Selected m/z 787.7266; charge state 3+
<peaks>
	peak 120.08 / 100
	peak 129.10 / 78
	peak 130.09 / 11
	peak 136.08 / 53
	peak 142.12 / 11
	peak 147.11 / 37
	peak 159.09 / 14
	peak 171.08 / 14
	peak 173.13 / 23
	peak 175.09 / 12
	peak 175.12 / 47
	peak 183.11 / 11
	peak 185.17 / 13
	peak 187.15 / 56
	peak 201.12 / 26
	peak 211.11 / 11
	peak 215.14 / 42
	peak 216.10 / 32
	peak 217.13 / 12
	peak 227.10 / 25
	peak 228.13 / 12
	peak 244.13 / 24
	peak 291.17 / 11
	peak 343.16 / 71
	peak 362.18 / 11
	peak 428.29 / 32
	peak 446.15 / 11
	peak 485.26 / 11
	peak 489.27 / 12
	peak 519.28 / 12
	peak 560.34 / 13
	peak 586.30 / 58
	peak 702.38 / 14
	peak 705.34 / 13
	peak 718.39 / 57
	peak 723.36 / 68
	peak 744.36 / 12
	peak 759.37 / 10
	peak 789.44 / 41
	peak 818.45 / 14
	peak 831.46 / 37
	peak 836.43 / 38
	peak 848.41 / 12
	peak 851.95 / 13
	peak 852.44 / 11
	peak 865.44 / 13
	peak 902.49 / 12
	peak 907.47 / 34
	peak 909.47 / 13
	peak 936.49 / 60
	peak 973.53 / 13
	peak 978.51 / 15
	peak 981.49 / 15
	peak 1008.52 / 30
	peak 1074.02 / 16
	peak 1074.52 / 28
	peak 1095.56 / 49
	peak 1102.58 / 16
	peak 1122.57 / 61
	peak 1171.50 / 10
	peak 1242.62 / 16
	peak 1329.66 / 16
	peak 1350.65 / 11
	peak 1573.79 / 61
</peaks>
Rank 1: ITNTDDKPFSFSTALHTYFR
Estimated confidence: 99%
Formula: C108H157N27O33 | Intensity explained: 48% | Backbone bonds with an ion: 12 of 19 | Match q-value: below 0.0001 | Order not shown by the fragments: I1-T2, N3-K7, P8-F9, Y18-F19
Ions assigned: y1 (175.12); y3 (485.26); y4 (586.30); y5 (723.36); y5++ (362.18); y6 (836.43); y7 (907.47); y8 (1008.52); y9 (1095.56); y10 (1242.62); y11 (1329.66); y13 (1573.79); y18++ (1074.02); b2 (215.14); y5-H2O (705.34); y6-H2O (818.45); a2 (187.15); TN internal (216.10); DK internal (244.13); NTDD internal (446.15); immonium F (120.08); immonium Y (136.08); y18++ M+1 (1074.52)

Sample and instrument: This one is from Arabidopsis thaliana. Sample conditions: strain: Col-0; genotype: wild type; material: seedlings (cotyledons); treatment: lincomycin; time: 6 days after sowing; extract: soluble protein fraction. Proteolysis: trypsin. Run on Q Exactive.